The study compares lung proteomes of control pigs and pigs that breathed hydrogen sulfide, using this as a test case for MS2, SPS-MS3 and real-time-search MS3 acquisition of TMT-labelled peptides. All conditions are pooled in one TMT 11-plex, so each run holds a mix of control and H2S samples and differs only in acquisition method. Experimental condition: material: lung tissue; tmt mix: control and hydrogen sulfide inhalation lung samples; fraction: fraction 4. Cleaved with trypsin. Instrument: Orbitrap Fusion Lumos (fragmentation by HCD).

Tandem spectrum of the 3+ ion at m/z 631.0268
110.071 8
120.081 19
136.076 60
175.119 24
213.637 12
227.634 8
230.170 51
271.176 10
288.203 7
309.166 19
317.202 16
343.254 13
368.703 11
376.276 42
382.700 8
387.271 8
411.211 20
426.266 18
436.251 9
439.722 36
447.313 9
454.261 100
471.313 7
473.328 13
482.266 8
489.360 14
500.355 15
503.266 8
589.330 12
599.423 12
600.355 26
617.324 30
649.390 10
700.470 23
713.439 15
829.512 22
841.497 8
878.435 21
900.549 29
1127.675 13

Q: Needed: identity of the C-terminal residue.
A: R, that is, arginine.

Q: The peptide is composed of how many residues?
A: Peptide length = 15 residues.

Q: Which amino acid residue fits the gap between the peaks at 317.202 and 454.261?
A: The two peaks differ by 137.059; this matches histidine (H), residue mass 137.059.

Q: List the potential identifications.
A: {"[TMT6plex]-SHYFGGLAETVLVIR": "99%"}

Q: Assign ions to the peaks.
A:
y1	175.119
y2	288.203
y3	387.271
y4	500.355
y5	599.423
y6	700.470
y7	829.512
y8	900.549
y11	1127.675
b1	317.202
b2	454.261
b2++	227.634
b3	617.324
b3++	309.166
b4++	382.700
b5++	411.211
b6	878.435
b6++	439.722
y2-NH3	271.176
b2-H2O	436.251
a2	426.266
a3	589.330
H immonium	110.071
F immonium	120.081
Y immonium	136.076
cleaved tag	230.170